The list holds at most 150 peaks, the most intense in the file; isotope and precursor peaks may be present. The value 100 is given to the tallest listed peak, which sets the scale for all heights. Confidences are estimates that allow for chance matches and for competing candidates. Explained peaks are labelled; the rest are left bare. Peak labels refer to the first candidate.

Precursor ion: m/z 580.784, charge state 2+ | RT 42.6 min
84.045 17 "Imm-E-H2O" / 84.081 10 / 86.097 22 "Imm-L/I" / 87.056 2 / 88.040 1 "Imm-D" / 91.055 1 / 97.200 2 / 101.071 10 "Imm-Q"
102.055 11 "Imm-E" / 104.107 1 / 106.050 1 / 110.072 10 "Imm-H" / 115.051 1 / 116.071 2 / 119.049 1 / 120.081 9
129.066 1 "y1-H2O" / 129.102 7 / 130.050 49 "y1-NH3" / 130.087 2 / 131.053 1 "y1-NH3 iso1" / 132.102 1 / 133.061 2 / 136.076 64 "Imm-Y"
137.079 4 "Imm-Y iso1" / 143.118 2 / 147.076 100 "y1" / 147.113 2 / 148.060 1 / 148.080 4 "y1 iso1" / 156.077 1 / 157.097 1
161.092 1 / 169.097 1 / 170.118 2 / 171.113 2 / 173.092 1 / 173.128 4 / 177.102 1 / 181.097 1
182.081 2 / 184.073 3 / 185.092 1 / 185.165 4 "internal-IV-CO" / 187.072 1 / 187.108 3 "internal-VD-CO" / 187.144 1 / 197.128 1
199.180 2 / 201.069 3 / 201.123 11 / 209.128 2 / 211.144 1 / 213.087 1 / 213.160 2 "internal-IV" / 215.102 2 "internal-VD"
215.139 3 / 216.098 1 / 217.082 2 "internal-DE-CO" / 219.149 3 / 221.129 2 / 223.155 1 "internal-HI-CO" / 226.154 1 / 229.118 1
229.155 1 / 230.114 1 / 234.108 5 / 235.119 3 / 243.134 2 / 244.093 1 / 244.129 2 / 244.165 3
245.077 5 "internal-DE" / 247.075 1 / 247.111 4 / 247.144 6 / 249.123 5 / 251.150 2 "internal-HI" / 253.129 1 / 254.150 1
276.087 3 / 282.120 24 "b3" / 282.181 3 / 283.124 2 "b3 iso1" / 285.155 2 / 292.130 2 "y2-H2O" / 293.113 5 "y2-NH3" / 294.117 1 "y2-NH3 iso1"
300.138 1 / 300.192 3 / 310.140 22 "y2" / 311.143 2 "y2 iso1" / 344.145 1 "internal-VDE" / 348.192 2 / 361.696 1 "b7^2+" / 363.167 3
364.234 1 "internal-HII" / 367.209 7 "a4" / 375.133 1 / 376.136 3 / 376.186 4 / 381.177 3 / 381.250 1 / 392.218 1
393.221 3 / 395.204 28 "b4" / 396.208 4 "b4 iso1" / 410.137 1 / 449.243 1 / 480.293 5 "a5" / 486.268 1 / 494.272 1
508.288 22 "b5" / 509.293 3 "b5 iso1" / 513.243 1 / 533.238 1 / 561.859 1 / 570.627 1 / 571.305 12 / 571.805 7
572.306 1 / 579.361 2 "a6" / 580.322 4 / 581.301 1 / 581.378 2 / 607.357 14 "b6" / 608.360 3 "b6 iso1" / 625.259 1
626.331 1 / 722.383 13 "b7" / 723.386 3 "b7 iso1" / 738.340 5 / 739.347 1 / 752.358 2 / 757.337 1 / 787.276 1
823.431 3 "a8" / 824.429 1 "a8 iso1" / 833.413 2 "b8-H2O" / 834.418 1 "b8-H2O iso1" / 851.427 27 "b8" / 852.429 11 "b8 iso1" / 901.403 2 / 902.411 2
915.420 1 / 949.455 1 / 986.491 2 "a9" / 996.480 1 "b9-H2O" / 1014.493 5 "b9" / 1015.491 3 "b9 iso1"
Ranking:
* SGHIIVDEYQ | confident, 99%
Modified residues: none
Calculated mass: 1159.5510 Da
Protein's organism: Caenorhabditis elegans

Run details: Organism of origin: Caenorhabditis elegans. Conditions of this sample: material: whole worms; genotype: wild type; time: day 5 of adulthood; extract: diGly (K-ε-GG) peptide enrichment; treatment: vector RNAi (control). Proteins were digested with trypsin. Spectra from Q Exactive HF, fragmentation method HCD.